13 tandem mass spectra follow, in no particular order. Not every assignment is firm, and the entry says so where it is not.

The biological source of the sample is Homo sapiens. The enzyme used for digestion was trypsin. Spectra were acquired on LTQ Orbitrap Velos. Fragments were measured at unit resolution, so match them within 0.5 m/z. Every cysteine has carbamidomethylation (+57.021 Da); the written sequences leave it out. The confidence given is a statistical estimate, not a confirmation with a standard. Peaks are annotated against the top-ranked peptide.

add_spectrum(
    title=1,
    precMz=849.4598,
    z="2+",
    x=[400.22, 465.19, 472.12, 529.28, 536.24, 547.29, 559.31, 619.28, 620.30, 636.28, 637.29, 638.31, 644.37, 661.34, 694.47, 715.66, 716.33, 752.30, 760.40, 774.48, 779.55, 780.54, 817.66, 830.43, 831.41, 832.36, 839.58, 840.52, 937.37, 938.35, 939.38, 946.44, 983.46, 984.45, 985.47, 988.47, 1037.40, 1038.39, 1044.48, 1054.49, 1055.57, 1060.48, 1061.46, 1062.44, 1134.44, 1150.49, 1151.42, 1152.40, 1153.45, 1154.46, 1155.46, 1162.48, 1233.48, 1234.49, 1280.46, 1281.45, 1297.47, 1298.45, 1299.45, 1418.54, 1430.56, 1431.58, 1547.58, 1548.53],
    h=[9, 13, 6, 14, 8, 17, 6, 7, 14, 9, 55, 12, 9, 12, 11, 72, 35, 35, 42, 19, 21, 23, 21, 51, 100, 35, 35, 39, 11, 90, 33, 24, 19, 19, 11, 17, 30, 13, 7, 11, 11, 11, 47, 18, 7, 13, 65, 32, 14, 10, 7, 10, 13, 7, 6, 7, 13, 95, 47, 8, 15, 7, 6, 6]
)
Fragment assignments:
465.19: y4+
536.24: y5+
637.29: y6+
752.30: y7+
938.35: y8+
1037.40: y9+
1151.42: y10+
1298.45: y11+
1430.56: y12+
715.66: y12++
400.22: b4+
547.29: b5+
661.34: b6+
760.40: b7+
946.44: b8+
1061.46: b9+
1162.48: b10+
1233.48: b11+
1418.54: b13+
1547.58: b14+
774.48: b14++
619.28: y6-H2O+
620.30: y6-NH3+
1280.46: y11-H2O+
1281.45: y11-NH3+
529.28: b5-H2O+
644.37: b6-NH3+
1044.48: b9-NH3+
840.52: precursor-H2O++
638.31: y6+ M+1
939.38: y8+ M+1
1038.39: y9+ M+1
1062.44: b9+ M+1
1152.40: y10+ M+1
1234.49: b11+ M+1
1299.45: y11+ M+1
1431.58: y12+ M+1
1548.53: b14+ M+1
Top hit: GPIK[+4.0251]FNVWDTAGQEK[+4.0251] (confidence 0.99)
Matched intensity: 65%
Neutral mass: 1696.905 Da

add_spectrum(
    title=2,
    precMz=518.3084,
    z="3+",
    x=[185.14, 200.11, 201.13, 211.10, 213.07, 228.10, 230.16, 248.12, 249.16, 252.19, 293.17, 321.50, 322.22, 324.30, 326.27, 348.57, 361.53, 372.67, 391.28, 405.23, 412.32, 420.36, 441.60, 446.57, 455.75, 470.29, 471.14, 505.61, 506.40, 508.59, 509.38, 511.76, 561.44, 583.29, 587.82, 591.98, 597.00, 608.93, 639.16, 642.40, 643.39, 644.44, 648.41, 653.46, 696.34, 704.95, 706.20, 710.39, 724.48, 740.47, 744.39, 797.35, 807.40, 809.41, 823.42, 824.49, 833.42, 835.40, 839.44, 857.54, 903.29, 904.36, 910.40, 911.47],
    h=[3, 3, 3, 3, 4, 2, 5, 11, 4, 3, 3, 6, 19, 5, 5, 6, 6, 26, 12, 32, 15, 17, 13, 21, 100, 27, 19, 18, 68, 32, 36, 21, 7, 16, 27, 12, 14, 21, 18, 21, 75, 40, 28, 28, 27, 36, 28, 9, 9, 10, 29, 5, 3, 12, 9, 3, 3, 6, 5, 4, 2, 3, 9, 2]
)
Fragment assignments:
248.12: y2+
643.39: y6+
322.22: y6++
744.39: y7+
372.67: y7++
857.54: y8+
583.29: b4+
696.34: b5+
809.41: b6+
405.23: b6++
910.40: b7+
455.75: b7++
561.44: b9++
597.00: b10++
653.46: b11++
230.16: y2-H2O+
420.36: y8-H2O++
587.82: b10-H2O++
644.44: y6+ M+1
911.47: b7+ M+1
Top hit: QR[+6.0201]YEILTPNAIPK[+4.0251] (confidence 0.99)
Matched intensity: 47%
Neutral mass: 1551.903 Da

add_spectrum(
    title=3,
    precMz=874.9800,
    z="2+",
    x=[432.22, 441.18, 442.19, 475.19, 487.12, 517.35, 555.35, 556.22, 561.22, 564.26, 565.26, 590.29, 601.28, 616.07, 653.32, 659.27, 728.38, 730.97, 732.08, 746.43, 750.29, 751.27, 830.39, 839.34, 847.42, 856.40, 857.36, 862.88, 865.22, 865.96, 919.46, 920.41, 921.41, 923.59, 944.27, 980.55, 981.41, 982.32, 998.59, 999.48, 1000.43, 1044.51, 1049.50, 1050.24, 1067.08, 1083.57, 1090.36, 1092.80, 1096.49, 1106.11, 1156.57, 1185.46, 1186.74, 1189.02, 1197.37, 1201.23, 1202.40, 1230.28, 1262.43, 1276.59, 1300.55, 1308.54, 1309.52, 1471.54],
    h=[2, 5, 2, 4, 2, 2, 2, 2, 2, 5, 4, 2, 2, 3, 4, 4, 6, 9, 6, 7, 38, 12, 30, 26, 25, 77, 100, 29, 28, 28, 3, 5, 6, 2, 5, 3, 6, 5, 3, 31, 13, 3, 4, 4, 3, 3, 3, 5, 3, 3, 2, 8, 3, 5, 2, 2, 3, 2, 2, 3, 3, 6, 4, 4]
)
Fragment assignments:
441.18: y3+
556.22: y4+
653.32: y5+
750.29: y6+
920.41: y8+
1049.50: y9+
1185.46: y10+
1300.55: y11+
839.34: y14++
564.26: b5+
999.48: b9+
1096.49: b10+
1308.54: b12+
830.39: y14-H2O++
432.22: b4-NH3+
981.41: b9-H2O+
865.96: precursor-H2O++
751.27: y6+ M+1
1000.43: b9+ M+1
1309.52: b12+ M+1
Top hit: AK[+8.0142]IQDK[+8.0142]EGIPPDQQR[+10.0083] (confidence 0.99)
Matched intensity: 37%
Neutral mass: 1747.945 Da

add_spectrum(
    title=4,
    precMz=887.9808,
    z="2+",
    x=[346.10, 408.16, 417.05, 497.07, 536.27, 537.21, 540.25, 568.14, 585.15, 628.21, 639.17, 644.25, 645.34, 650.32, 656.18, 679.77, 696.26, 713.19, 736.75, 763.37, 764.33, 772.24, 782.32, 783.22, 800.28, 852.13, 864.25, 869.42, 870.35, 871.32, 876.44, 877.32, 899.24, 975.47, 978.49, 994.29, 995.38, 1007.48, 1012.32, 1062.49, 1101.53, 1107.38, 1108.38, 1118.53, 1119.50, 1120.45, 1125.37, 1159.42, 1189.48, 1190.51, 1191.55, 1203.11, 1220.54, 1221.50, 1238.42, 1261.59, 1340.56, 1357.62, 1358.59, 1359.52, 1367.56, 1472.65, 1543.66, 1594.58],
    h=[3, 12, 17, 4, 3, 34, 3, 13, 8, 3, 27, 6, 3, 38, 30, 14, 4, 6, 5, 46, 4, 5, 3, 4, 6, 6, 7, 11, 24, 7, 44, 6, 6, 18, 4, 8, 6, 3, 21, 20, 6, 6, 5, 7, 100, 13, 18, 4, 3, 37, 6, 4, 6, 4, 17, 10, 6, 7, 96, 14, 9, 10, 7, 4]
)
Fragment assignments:
408.16: y3+
537.21: y4+
650.32: y5+
763.37: y6+
876.44: y7+
975.47: y8+
1062.49: y9+
1119.50: y10+
1190.51: y11+
1261.59: y12+
1358.59: y13+
679.77: y13++
1472.65: y14+
736.75: y14++
1543.66: y15+
417.05: b4+
585.15: b6+
656.18: b7+
713.19: b8+
800.28: b9+
899.24: b10+
1012.32: b11+
1125.37: b12+
1238.42: b13+
1367.56: b14+
1594.58: b16+
1101.53: y10-H2O+
1340.56: y13-H2O+
497.07: b5-NH3+
568.14: b6-NH3+
639.17: b7-NH3+
696.26: b8-NH3+
783.22: b9-NH3+
994.29: b11-H2O+
1107.38: b12-H2O+
1220.54: b13-H2O+
628.21: a7+
764.33: y6+ M+1
877.32: y7+ M+1
1120.45: y10+ M+1
1191.55: y11+ M+1
1359.52: y13+ M+1
Top hit: ACANPAAGSVILLENLR[+6.0201] (confidence 0.99)
Matched intensity: 86%
Neutral mass: 1773.947 Da

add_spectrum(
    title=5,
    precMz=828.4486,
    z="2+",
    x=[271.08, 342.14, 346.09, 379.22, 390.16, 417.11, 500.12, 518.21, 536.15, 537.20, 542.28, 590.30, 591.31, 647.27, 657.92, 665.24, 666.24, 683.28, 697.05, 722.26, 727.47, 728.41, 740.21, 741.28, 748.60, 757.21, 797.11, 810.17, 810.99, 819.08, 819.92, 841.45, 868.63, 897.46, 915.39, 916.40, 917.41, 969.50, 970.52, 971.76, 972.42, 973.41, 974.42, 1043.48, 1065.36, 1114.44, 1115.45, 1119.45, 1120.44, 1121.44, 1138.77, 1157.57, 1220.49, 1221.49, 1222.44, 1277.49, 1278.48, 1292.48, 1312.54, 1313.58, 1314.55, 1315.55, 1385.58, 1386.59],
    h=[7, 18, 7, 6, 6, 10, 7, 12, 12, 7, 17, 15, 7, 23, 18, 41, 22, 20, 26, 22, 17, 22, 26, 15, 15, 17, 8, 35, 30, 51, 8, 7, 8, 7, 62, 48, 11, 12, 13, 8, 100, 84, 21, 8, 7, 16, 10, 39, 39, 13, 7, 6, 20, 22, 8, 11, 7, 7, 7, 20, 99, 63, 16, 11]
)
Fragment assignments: -
Top hit: unassigned
Neutral mass: 1654.883 Da

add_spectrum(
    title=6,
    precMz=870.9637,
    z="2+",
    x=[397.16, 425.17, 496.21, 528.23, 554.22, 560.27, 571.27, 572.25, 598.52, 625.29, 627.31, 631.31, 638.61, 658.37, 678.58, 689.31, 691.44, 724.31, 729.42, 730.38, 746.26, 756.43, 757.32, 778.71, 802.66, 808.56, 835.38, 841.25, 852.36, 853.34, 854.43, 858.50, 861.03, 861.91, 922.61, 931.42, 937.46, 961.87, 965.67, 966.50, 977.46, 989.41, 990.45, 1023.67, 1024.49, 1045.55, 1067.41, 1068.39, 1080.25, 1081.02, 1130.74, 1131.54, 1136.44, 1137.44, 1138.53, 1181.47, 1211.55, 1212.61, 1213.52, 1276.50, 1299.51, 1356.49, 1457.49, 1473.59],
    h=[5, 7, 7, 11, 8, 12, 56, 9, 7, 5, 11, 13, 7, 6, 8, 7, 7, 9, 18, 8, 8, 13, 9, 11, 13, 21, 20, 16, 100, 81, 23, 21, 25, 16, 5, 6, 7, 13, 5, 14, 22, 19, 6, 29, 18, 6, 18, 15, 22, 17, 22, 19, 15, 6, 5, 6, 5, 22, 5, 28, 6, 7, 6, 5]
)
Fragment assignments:
560.27: y4+
631.31: y5+
858.50: y7+
989.41: y8+
1136.44: y9+
1299.51: y10+
1356.49: y11+
1457.49: y12+
729.42: y12++
835.38: y14++
1181.47: b11+
425.17: b5-NH3+
724.31: a7+
990.45: y8+ M+1
1137.44: y9+ M+1
Top hit: ALVTGYFMQVAHLER[+6.0201] (confidence 0.99)
Matched intensity: 18%
Neutral mass: 1739.913 Da

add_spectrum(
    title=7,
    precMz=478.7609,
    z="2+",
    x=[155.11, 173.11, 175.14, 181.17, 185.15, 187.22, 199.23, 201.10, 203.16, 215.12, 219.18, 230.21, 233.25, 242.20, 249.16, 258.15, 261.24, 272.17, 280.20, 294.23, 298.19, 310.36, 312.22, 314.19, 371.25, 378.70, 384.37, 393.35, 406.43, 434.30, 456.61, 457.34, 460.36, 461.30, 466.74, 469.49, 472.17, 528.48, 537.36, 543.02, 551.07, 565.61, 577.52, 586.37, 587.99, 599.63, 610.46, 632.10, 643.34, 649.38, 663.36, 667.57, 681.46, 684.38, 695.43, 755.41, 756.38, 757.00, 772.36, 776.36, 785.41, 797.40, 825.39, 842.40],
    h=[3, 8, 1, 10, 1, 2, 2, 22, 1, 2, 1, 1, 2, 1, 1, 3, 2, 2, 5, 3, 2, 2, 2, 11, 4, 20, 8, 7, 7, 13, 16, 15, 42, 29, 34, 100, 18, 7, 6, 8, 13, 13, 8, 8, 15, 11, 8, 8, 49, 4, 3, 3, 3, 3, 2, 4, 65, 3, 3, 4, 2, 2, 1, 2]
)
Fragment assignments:
181.17: y1+
294.23: y2+
457.34: y3+
586.37: y4+
643.34: y5+
756.38: y6+
378.70: y6++
201.10: b2+
314.19: b3+
371.25: b4+
663.36: b6+
776.36: b7+
434.30: y7-H2O++
173.11: a2+
469.49: precursor-H2O++
Top hit: AELGEYIR[+6.0201] (confidence 0.99)
Matched intensity: 50%
Neutral mass: 955.507 Da

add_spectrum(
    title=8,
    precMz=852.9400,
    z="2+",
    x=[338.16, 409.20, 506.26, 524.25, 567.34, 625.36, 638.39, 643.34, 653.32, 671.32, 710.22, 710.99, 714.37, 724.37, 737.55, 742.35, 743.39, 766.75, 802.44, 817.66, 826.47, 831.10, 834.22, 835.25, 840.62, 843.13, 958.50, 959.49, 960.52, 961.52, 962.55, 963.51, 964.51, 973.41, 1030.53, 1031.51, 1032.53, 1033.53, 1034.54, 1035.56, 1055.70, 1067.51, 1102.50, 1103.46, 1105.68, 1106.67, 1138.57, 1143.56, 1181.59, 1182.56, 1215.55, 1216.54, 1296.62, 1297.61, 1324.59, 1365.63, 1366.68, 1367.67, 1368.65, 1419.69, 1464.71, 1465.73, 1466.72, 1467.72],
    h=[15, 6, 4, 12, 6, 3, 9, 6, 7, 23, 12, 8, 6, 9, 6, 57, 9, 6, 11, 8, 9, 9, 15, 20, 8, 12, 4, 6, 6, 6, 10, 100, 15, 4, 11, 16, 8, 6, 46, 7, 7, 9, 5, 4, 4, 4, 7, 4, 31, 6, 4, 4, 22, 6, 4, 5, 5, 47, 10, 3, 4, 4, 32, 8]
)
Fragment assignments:
567.34: y4+
638.39: y5+
737.55: y6+
963.51: y8+
1034.54: y9+
1181.59: y10+
1296.62: y11+
1367.67: y12+
1466.72: y13+
802.44: y14++
338.16: b3+
409.20: b4+
524.25: b5+
671.32: b6+
742.35: b7+
1067.51: b10+
1138.57: b11+
1324.59: b12+
506.26: b5-H2O+
653.32: b6-H2O+
724.37: b7-H2O+
643.34: a6+
714.37: a7+
743.39: b7+ M+1
964.51: y8+ M+1
1035.56: y9+ M+1
1182.56: y10+ M+1
1297.61: y11+ M+1
1368.65: y12+ M+1
1467.72: y13+ M+1
Top hit: THVADFAPEVAWVTR[+6.0201] (confidence 0.99)
Matched intensity: 69%
Neutral mass: 1703.865 Da

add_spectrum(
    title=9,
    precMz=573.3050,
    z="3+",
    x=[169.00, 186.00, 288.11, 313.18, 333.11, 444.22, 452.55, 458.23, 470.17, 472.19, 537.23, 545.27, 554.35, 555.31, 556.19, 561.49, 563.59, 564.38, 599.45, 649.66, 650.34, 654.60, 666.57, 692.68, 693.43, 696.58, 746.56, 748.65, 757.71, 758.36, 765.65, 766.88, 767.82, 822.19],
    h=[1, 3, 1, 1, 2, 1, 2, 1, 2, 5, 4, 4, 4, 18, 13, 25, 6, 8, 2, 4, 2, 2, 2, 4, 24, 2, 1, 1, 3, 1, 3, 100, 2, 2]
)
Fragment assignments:
693.43: y12++
766.88: y13++
554.35: y14+++
186.00: b2+
333.11: b3+
Top hit: GQFSTDELVAEVEK[+4.0251]R[+6.0201] (confidence 0.90)
Matched intensity: 52%
Neutral mass: 1716.893 Da

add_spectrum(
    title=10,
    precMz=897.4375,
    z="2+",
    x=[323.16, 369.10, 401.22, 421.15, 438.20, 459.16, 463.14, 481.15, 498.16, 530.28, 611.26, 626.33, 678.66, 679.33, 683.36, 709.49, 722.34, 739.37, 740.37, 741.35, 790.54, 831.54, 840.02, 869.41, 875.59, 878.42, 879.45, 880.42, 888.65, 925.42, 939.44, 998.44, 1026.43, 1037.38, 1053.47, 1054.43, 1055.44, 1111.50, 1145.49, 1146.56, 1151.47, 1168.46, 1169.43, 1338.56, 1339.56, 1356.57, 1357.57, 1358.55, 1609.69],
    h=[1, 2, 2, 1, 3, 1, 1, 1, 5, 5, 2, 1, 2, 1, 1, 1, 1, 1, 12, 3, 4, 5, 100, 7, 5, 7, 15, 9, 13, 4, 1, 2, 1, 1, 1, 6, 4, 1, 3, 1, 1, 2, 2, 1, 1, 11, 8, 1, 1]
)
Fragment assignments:
626.33: y6+
683.36: y7+
740.37: y8+
869.41: y9+
998.44: y10+
1145.49: y11+
1356.57: y13+
790.54: y15++
840.02: y16++
438.20: b4+
925.42: b8+
1054.43: b9+
1111.50: b10+
1168.46: b11+
1609.69: b16+
421.15: b4-NH3+
888.65: precursor-H2O++
741.35: y8+ M+1
1055.44: b9+ M+1
1146.56: y11+ M+1
1169.43: b11+ M+1
1357.57: y13+ M+1
Top hit: DVGR[+10.0083]PNFEEGGPTSVGR[+10.0083] (confidence 0.99)
Matched intensity: 71%
Neutral mass: 1792.860 Da

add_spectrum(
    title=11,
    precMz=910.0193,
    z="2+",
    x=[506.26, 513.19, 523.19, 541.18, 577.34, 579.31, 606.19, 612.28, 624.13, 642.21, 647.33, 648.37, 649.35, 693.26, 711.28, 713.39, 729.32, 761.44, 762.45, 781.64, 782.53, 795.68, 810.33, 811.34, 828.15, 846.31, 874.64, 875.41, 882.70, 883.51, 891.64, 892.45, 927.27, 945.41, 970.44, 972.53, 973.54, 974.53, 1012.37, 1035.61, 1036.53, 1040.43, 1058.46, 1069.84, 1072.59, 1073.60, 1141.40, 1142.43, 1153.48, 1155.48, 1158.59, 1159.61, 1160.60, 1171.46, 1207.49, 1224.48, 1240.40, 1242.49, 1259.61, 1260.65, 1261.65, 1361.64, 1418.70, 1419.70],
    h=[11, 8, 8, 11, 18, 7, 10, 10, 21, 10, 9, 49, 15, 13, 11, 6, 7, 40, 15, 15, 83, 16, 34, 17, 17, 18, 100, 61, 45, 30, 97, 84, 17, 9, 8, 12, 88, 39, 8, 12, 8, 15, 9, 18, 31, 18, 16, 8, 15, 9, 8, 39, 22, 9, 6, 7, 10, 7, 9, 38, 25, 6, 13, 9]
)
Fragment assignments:
506.26: y4+
577.34: y5+
648.37: y6+
761.44: y7+
874.64: y8+
973.54: y9+
1072.59: y10+
1159.61: y11+
1260.65: y12+
1361.64: y13+
1418.70: y14+
846.31: b9+
945.41: b10+
1058.46: b11+
1171.46: b12+
1242.49: b13+
541.18: b6-H2O+
642.21: b7-H2O+
729.32: b8-H2O+
927.27: b10-H2O+
1040.43: b11-H2O+
1153.48: b12-H2O+
1224.48: b13-H2O+
649.35: y6+ M+1
762.45: y7+ M+1
974.53: y9+ M+1
1073.60: y10+ M+1
1160.60: y11+ M+1
1261.65: y12+ M+1
1419.70: y14+ M+1
Top hit: EVGDGTTSVVIIAAELLK[+4.0251] (confidence 0.99)
Matched intensity: 49%
Neutral mass: 1818.024 Da

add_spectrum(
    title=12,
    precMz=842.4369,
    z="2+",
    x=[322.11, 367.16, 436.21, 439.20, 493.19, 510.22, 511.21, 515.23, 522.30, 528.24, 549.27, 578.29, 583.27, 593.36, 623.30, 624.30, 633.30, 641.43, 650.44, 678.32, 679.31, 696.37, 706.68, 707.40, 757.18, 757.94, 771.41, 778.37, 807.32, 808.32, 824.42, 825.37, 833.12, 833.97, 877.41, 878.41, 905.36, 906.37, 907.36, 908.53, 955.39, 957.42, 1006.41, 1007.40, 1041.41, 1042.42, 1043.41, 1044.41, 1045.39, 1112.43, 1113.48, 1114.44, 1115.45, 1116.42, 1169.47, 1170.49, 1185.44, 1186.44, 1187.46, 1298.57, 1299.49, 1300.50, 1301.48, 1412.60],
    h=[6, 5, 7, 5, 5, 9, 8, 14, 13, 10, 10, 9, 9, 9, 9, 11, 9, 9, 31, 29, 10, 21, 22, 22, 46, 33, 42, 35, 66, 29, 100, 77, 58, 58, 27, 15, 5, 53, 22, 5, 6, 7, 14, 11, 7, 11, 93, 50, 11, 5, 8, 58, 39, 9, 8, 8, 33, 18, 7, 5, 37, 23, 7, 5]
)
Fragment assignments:
515.23: y5+
678.32: y6+
807.32: y7+
906.37: y8+
1043.41: y9+
522.30: y9++
1114.44: y10+
1185.44: y11+
593.36: y11++
1299.49: y12+
650.44: y12++
1412.60: y13+
757.18: y14++
778.37: b8+
877.41: b9+
439.20: b9++
1006.41: b10+
1169.47: b11+
367.16: b4-H2O+
623.30: b7-H2O+
624.30: b7-NH3+
641.43: b7+ or y12-H2O++
833.12: precursor-H2O++
679.31: y6+ M+1
808.32: y7+ M+1
878.41: b9+ M+1
907.36: y8+ M+1
1007.40: b10+ M+1
1044.41: y9+ M+1
1115.45: y10+ M+1
1186.44: y11+ M+1
1300.50: y12+ M+1
Top hit: GITINAAHVEYSTAAR[+10.0083] (confidence 0.99)
Matched intensity: 61%
Neutral mass: 1682.859 Da

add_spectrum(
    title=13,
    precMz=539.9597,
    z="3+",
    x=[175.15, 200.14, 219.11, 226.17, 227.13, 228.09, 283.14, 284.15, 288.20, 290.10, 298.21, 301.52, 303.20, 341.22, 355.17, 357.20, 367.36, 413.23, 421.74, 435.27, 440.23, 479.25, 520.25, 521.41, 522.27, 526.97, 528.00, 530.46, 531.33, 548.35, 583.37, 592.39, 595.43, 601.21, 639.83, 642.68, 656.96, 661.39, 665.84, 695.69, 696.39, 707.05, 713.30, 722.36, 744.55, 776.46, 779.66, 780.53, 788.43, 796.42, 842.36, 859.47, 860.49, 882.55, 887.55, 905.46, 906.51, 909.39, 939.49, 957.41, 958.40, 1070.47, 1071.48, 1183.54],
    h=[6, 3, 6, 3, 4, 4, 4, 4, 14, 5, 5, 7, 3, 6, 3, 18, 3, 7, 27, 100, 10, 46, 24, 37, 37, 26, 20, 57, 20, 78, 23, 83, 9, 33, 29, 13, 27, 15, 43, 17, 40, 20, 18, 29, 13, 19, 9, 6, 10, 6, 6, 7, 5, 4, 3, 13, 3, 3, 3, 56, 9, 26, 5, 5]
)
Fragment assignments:
175.15: y1+
288.20: y2+
435.27: y3+
548.35: y4+
661.39: y5+
776.46: y6+
905.46: y7+
284.15: b3+
713.30: b7+
357.20: b7++
842.36: b8+
421.74: b8++
957.41: b9+
479.25: b9++
1070.47: b10+
1183.54: b11+
592.39: b11++
665.84: b12++
722.36: b13++
887.55: y7-H2O+
939.49: b9-H2O+
526.97: b10-H2O++
583.37: b11-H2O++
656.96: b12-H2O++
906.51: y7+ M+1
958.40: b9+ M+1
1071.48: b10+ M+1
Top hit: [+26.0157]-IGSFGPQEDLLFLR (confidence 0.85)
Matched intensity: 59%
Neutral mass: 1616.857 Da